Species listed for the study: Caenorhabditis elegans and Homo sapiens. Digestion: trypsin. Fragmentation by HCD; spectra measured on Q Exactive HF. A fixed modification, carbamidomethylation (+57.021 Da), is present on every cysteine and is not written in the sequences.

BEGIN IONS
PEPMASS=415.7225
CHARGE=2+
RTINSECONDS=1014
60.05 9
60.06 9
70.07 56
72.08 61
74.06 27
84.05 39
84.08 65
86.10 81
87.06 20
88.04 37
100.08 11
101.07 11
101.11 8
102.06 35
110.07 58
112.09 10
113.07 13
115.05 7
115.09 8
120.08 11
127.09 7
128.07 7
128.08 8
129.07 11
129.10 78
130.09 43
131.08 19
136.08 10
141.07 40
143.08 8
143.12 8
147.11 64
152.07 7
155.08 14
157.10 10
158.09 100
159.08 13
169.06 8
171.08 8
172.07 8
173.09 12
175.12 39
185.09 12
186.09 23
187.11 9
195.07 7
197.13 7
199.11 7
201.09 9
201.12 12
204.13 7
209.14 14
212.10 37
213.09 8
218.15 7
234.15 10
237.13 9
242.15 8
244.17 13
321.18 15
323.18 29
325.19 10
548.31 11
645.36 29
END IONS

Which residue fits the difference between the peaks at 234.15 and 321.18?
Gap of 87.03 observed, consistent with residue mass 87.03 for serine (S).

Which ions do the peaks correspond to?
60.05,S immonium
70.07,P immonium
84.08,K-NH3 immonium
86.10,L/I immonium
87.06,a1
101.11,K immonium
129.10,y1-H2O
130.09,y1-NH3
147.11,y1
158.09,a2
169.06,b2-NH3
186.09,b2
234.15,y2
321.18,y3
323.18,y6++
325.19,int PNI
548.31,y5
645.36,y6

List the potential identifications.
NAPNISSK
Posterior probability: 99%

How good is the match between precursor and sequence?
Calc. m/z 415.7220, error +1.3 ppm.

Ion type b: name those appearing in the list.
b2.

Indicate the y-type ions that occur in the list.
y1, y2, y3, y5 and y6.